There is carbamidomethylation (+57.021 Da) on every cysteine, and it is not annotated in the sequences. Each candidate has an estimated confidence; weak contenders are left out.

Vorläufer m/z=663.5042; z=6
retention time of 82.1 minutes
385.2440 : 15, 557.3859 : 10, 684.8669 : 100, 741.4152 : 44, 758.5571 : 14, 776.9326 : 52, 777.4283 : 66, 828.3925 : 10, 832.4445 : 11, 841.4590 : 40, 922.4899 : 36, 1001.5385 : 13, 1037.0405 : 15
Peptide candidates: {"MIAWFGGAEPVTAEGAMALASAYQAIGQNPQATDLIRR": "60%"}
Fragment assignments: {"y(12)++": 684.8669, "y(14)++ 13C": 777.4283, "y(14)++": 776.9326, "y(13)++": 741.4152, "y(16)++": 922.4899, "y(19)++": 1037.0405, "y(18)++": 1001.5385, "y(15)-NH3++": 832.4445, "y(4)+": 557.3859}

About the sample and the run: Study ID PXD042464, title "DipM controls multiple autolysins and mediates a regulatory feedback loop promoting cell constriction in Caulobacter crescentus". The sample comes from Caulobacter vibrioides. Conditions of this sample: strain: NA1000 derivative; material: cells; extract: anti-FLAG co-immunoprecipitation after formaldehyde crosslinking. Enzyme: trypsin. Recorded with HCD fragmentation (instrument: Q Exactive Plus).